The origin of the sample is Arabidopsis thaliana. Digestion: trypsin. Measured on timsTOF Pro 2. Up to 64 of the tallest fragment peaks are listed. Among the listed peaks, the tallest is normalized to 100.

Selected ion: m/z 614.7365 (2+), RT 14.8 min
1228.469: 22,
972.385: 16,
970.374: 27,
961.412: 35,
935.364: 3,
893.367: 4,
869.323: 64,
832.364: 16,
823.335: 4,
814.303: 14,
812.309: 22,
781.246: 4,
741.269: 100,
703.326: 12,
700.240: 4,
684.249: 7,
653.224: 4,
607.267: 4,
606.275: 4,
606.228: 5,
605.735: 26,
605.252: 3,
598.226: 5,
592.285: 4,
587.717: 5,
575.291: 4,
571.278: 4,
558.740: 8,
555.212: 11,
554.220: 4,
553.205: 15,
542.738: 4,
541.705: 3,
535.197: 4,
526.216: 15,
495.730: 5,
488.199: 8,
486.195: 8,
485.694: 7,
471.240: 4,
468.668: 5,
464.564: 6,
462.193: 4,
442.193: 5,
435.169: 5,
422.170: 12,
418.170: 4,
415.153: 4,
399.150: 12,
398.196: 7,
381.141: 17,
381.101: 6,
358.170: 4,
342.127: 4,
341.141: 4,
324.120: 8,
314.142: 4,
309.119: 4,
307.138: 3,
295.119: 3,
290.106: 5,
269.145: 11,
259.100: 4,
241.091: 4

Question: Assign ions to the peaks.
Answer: y2 = 307.138; y3 = 422.170; y4 = 553.205; y5 = 684.249; y6 = 741.269; y7 = 812.309; y8 = 869.323; y8++ = 435.169; y9 = 970.374; y9++ = 485.694; b5 = 488.199; y4-H2O = 535.197; y10-NH3++ = 541.705; b3-H2O = 342.127; b4-H2O = 399.150; parent-H2O++ = 605.735; parent-NH3++ = 606.228; y9++ M+1 = 486.195

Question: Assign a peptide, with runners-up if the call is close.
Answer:
1) EETGAGMMDC[Carbamidomethyl]K, 99%

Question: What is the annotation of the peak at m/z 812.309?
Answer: Assignment for m/z 812.309: y7, i.e. the last 7 residues (AGMMDCK), charge 1+.

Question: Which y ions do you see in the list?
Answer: y2, y3, y4, y5, y6, y7, y8 and y9.